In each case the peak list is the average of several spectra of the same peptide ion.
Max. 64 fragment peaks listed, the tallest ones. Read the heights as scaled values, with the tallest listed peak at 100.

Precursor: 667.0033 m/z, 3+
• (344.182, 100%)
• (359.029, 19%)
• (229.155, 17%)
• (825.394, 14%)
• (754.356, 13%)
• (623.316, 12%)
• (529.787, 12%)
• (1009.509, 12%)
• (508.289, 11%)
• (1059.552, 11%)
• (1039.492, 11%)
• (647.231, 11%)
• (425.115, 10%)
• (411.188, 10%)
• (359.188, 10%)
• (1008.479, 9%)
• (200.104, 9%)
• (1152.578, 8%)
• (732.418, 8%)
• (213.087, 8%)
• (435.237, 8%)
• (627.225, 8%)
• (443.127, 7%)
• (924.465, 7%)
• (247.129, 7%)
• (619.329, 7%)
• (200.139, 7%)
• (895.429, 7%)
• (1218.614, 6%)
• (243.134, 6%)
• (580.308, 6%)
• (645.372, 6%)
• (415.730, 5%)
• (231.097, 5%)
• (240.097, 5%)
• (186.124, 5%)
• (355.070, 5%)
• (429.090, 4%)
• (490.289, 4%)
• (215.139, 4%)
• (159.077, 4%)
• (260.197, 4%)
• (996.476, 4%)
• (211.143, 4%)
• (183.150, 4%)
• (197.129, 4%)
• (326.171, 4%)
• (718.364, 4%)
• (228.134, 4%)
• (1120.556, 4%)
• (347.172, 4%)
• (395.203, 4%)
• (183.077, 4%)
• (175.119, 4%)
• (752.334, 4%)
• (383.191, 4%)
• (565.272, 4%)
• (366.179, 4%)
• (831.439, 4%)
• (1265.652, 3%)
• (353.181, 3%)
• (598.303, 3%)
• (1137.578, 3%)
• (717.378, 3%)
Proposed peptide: Q[Gln->pyro-Glu]QLEVH[Oxidation]LLDVAMDLYGR - 90%; else Q[Gln->pyro-Glu]QLEVHLLDVAM[Oxidation]DLYGR - 5%
Positional isomers that this scan does not fully resolve.
Chemical formula: C88H139N23O28S
Theoretical neutral mass: 1997.9881 Da
Bonds covered: 12 of 16
Stretches of unproven order: Q1-Q2, E4-H6, Y15-G16
Explained peaks (first sequence): y7 at 825.394, y6 at 754.356, y5 at 623.316, y4 at 508.289, y9 at 1039.492, y10 at 1152.578, y8 at 924.465, b2 at 240.097, y3 at 395.203, y1 at 175.119, y11 at 1265.652, b3 at 353.181

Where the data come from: The sample analysed here came from Escherichia coli. The spectra were recorded with HCD fragmentation.